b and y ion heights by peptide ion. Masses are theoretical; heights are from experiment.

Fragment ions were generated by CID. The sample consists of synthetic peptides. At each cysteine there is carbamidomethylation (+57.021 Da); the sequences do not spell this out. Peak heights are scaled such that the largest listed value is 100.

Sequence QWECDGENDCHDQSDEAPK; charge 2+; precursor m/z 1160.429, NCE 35
315.145	1	b2
315.203	1	y3
444.188	33	b3
444.245	33	y4
559.272	5	y5
593.743	1	y10++
604.218	1	b4
646.304	13	y6
651.257	2	y11++
708.278	4	y12++
719.245	6	b5
774.363	30	y7
776.267	1	b6
801.310	100	y14++
837.781	1	b13++
858.824	5	y15++
881.297	1	b14++
889.390	27	y8
905.309	2	b7
1026.449	14	y9
1096.400	13	y18++
1134.379	18	b9
1186.479	44	y10
1294.410	1	b10
1301.506	10	y11
1415.549	28	y12
1431.469	4	b11
1544.592	2	y13
1546.496	4	b12
1601.613	50	y14
1674.554	2	b13
1876.613	5	b15
1876.671	5	y16

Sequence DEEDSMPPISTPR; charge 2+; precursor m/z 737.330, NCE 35
245.077	2	b2
272.172	3	y2
373.219	6	y3
374.119	3	b3
384.224	1	y7++
460.251	15	y4
489.146	3	b4
493.260	1	y9++
550.774	1	y10++
573.336	1	y5
576.178	5	b5
615.295	6	y11++
670.388	5	y6
679.816	4	y12++
707.219	48	b6
767.441	100	y7
804.272	2	b7
898.482	6	y8
901.324	1	b8
985.514	3	y9
1014.408	11	b9
1100.541	3	y10
1101.440	6	b10
1202.488	4	b11
1229.583	1	y11
1299.541	1	b12

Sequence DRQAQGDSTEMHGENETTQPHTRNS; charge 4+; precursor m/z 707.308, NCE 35
220.093	1	y2
236.119	1	b4++
239.124	1	y4++
272.135	2	b2
280.475	1	y7+++
300.148	1	b5++
307.654	3	y5++
314.158	1	y8+++
328.659	1	b6++
347.841	2	y9+++
356.180	18	y6++
376.194	4	y3
386.173	1	b7++
390.855	2	y10+++
400.194	1	b3
420.210	1	y7++
429.689	1	b8++
470.733	2	y8++
471.231	5	b4
477.242	19	y4
480.212	1	b9++
490.890	1	y13+++
514.879	2	b14+++
521.257	8	y9++
536.577	18	y14+++
544.734	4	b10++
580.257	15	y15+++
595.908	13	b16+++
599.290	14	b5
610.254	5	b11++
614.300	22	y5
623.271	6	y16+++
642.800	17	y11++
656.311	19	b6
656.954	35	y17+++
663.273	35	b18+++
678.784	100	b12++
711.353	22	y6
724.307	3	y19+++
735.832	20	y13++
738.310	2	b20+++
743.314	8	y20+++
771.338	42	b7
771.815	42	b14++
783.996	8	b21+++
786.000	11	y21+++
804.362	30	y14++
817.679	7	b22+++
828.837	18	b15++
839.412	14	y7
852.365	4	y23+++
858.370	9	b8
869.713	9	b23+++
869.882	9	y15++
893.358	52	b16++
904.399	3	y24+++
907.727	8	b24+++
934.403	9	y16++
940.460	8	y8
943.882	15	b17++
959.418	7	b9
994.406	10	b18++
1028.443	2	y18++
1041.507	3	y9
1058.435	25	b19++
1088.460	17	b10
1106.962	1	b20++
1170.550	1	y10
1175.491	1	b21++
1219.501	15	b11
1284.593	1	y11
1356.560	1	b12
1361.087	1	b24++
1413.581	1	b13
1413.635	1	y12
1470.657	1	y13

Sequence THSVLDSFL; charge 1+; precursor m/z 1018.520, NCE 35
326.146	3	b3
366.202	1	y3
425.214	6	b4
481.229	1	y4
538.298	14	b5
594.313	2	y5
653.325	28	b6
693.382	3	y6
740.357	23	b7
780.414	7	y7
887.426	100	b8
917.473	2	y8

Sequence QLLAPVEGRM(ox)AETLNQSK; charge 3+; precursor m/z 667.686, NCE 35
234.145	1	y2
242.150	2	b2
295.169	1	y5++
355.234	2	b3
362.203	1	y3
410.214	2	y7++
426.271	2	b4
445.733	1	y8++
476.246	1	y4
519.250	1	y9++
523.324	1	b5
589.330	1	y5
591.819	2	b11++
597.301	1	y10++
622.392	1	b6
625.812	10	y11++
656.340	5	b12++
690.333	8	y12++
690.378	8	y6
706.864	1	b13++
739.867	1	y13++
751.435	1	b7
763.406	3	b14++
788.393	100	y14++
819.421	1	y7
820.427	1	b15++
823.912	17	y15++
880.454	36	y16++
884.457	1	b16++
890.458	1	y8
927.973	3	b17++
936.996	1	y17++
964.557	1	b9
1037.493	1	y9
1250.616	1	y11
1412.720	1	b13

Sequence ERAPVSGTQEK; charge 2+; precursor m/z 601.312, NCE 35
276.155	11	y2
277.158	1	b5++
286.151	12	b2
320.674	1	b6++
325.161	1	y6++
349.185	1	b7++
357.188	8	b3
399.709	5	b8++
404.214	5	y3
423.222	5	y8++
458.740	2	y9++
463.738	4	b9++
505.262	8	y4
528.259	12	b10++
536.791	100	y10++
553.309	44	b5
562.283	15	y5
640.341	16	b6
649.315	33	y6
697.363	10	b7
748.384	3	y7
798.410	19	b8
845.436	19	y8
916.473	20	y9
926.469	47	b9
1055.512	52	b10
1072.575	1	y10

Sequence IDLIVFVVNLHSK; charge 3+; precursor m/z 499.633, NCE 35
147.113	1	y1
186.106	1	y3++
229.118	12	b2
234.145	1	y2
299.669	1	y5++
342.202	5	b3
349.203	1	y6++
371.204	1	y3
398.737	2	y7++
455.286	4	b4
472.272	7	y8++
484.288	3	y4
521.806	28	y9++
554.355	1	b5
578.348	26	y10++
598.331	4	y5
634.890	100	y11++
675.893	1	b12++
692.403	68	y12++
697.399	6	y6
701.423	2	b6
796.468	2	y7
800.492	1	b7
899.560	1	b8
943.536	2	y8
1013.603	1	b9
1042.604	1	y9
1126.687	1	b10
1155.688	1	y10

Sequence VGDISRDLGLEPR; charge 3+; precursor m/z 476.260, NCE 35
136.589	1	y2++
157.097	5	b2
175.119	1	y1
201.111	1	y3++
257.653	2	y4++
272.124	29	b3
272.172	29	y2
286.164	3	y5++
314.674	1	b6++
342.706	3	y6++
372.188	4	b7++
385.208	5	b4
400.219	1	y7++
401.214	13	y3
428.730	19	b8++
457.241	10	b9++
472.240	1	b5
514.298	13	y4
521.786	30	y9++
571.320	32	y5
578.304	34	b11++
578.328	34	y10++
626.830	2	b12++
628.341	1	b6
635.841	76	y11++
664.352	100	y12++
684.404	2	y6
743.368	5	b7
799.431	1	y7
856.452	3	b8
913.474	3	b9
1026.558	1	b10
1042.564	1	y9

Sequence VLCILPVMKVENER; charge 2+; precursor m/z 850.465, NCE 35
304.162	1	y2
373.190	9	b3
418.204	2	y3
453.229	1	y7++
486.274	9	b4
502.763	1	y8++
547.247	2	y4
551.290	6	y9++
577.345	1	b10++
599.359	5	b5
607.832	5	y10++
646.315	6	y5
664.374	3	y11++
696.411	1	b6
698.888	1	b12++
744.389	24	y12++
763.409	1	b13++
774.410	5	y6
795.480	2	b7
800.931	5	y13++
905.451	7	y7
926.520	3	b8
1004.519	3	y8
1054.615	1	b9
1101.572	100	y9
1153.684	2	b10
1214.656	22	y10
1282.726	2	b11
1327.740	5	y11
1396.769	1	b12
1487.771	2	y12
1525.812	2	b13

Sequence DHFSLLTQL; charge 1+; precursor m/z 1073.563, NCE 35
361.208	2	y3
400.162	11	b3
474.292	2	y4
487.194	10	b4
587.376	2	y5
600.278	31	b5
674.408	3	y6
713.362	100	b6
814.409	50	b7
821.477	6	y7
942.468	99	b8
958.536	11	y8

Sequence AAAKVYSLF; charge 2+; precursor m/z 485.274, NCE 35
143.081	1	b2
166.086	35	y1
214.119	1	b3
221.145	1	b5++
279.170	6	y2
302.676	1	b6++
342.214	3	b4
346.192	1	b7++
366.202	12	y3
402.734	9	b8++
414.237	1	y7++
441.282	6	b5
449.755	1	y8++
529.266	5	y4
604.345	24	b6
628.334	2	y5
691.377	13	b7
756.429	3	y6
804.461	100	b8
827.466	17	y7
898.503	1	y8

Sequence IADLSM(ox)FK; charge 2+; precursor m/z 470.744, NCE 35
147.113	1	y1
185.128	35	b2
294.181	4	y2
300.155	22	b3
321.170	1	y5++
378.683	2	y6++
413.239	11	b4
414.202	4	y7++
441.217	7	y3
500.271	2	b5
528.249	42	y4
641.333	21	y5
647.307	2	b6
756.360	100	y6
794.375	2	b7
827.397	33	y7

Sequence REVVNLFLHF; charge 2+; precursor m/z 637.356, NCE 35
286.151	2	b2
299.669	1	b5++
303.145	27	y2
356.211	3	b6++
385.219	1	b3
395.716	1	y6++
416.229	8	y3
429.745	4	b7++
445.250	1	y7++
484.288	4	b4
486.287	2	b8++
554.817	81	b9++
559.306	1	y9++
563.298	6	y4
598.331	5	b5
676.382	2	y5
711.415	12	b6
790.425	3	y6
858.483	25	b7
889.493	1	y7
971.567	100	b8
988.561	1	y8
1108.626	2	b9
1117.604	1	y9